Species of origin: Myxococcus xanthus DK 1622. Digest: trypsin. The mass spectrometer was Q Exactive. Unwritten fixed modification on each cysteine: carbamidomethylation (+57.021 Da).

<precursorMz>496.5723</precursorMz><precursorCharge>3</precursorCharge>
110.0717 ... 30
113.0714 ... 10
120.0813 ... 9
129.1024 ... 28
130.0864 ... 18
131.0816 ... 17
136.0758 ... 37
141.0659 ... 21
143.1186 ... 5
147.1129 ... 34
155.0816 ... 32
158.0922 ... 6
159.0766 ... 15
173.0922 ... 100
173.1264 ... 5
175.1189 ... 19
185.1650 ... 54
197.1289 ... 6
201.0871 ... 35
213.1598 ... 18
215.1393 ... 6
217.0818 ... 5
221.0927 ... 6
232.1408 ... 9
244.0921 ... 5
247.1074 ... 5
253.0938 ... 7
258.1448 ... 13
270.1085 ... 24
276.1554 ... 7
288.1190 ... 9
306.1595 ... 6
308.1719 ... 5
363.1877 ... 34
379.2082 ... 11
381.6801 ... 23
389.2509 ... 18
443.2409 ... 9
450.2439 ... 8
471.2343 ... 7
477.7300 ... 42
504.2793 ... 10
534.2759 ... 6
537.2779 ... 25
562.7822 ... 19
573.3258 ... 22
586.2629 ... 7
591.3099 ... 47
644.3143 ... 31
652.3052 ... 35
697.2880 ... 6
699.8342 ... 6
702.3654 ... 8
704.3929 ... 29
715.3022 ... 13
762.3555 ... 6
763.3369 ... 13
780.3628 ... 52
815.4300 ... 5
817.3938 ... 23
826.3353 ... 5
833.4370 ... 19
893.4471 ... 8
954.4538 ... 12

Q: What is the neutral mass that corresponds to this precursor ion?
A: The neutral mass is 1486.695 Da, from (m/z − 1.00728) × 3.

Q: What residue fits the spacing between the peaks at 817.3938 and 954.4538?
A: With a residue mass of 137.0589, histidine (H) matches the gap of 137.0600.

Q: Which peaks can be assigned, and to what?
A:
m/z 147.1129: y1 +K
m/z 276.1554: y2 +E
m/z 363.1877: y3 +S
m/z 573.3258: y5 +PI
m/z 702.3654: y6 +E
m/z 817.3938: y7 +D
m/z 954.4538: y8 +H
m/z 477.7300: y8²⁺
m/z 534.2759: y9²⁺ +L
m/z 562.7822: y10²⁺ +G
m/z 644.3143: y11²⁺ +Y
m/z 201.0871: b2 +AE
m/z 129.1024: y1-H2O
m/z 130.0864: y1-NH3
m/z 258.1448: y2-H2O
m/z 699.8342: y12-H2O²⁺
m/z 173.0922: a2
m/z 217.0818: internal SE
m/z 221.0927: internal YG
m/z 253.0938: internal HD
m/z 308.1719: internal GLH
m/z 471.2343: internal YGLH
m/z 110.0717: imm(H)
m/z 136.0758: imm(Y)

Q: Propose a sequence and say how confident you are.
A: AEYGLHDEPISEK
Chance of being right: 0.99
Probable second peptide in the scan: VLQDSAFGR/2 at m/z 496.76, with y1 175.1189, b2 213.1598, y2 232.1408, y3 379.2082, y4 450.2439, y5 537.2779, y6 652.3052, y7 780.3628, y8 893.4471